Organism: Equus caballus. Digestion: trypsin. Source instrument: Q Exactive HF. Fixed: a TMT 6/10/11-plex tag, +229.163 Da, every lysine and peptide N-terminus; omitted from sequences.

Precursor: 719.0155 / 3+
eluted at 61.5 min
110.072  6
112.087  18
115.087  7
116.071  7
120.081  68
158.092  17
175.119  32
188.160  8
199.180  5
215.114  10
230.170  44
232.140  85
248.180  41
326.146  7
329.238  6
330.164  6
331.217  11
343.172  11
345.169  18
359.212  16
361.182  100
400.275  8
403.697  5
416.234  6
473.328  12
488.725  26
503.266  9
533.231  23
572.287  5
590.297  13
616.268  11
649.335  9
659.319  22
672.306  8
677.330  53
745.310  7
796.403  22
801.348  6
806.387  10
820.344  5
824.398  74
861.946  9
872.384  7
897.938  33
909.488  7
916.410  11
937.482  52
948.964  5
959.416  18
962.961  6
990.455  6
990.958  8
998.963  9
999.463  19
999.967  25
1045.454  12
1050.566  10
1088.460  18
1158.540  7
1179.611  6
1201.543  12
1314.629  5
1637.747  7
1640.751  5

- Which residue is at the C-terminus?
  Residue: arginine (R).

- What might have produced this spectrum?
  EGSSSFLIESAERGDEGR
Reliability: 0.99

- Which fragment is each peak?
  - imm(R-17), 112.09
- imm(F), 120.08
- y1-17, 158.09
- y1, 175.12
- y2-17, 215.11
- cleaved tag, 230.17
- y2, 232.14
- internal IES, 330.16
- a1, 331.22
- y3-18, 343.17
- y6(2+), 345.17
- b1, 359.21
- y3, 361.18
- b2, 416.23
- y9(2+), 488.73
- b3, 503.27
- y5, 533.23
- b4-18, 572.29
- b4, 590.30
- a5, 649.34
- b5-18, 659.32
- y6-17, 672.31
- b5, 677.33
- a6, 796.40
- y7-17, 801.35
- b6-18, 806.39
- b6, 824.40
- y8-17, 872.38
- b15(2+), 897.94
- a7, 909.49
- b7, 937.48
- y9-17, 959.42
- b8, 1050.57
- y10-17, 1088.46
- b9, 1179.61
- y11-17, 1201.54
- y12-17, 1314.63

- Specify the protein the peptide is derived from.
  Myosin-binding protein C, fast-type (MYBPC2, A0A3Q2KR66), residues 667 to 684.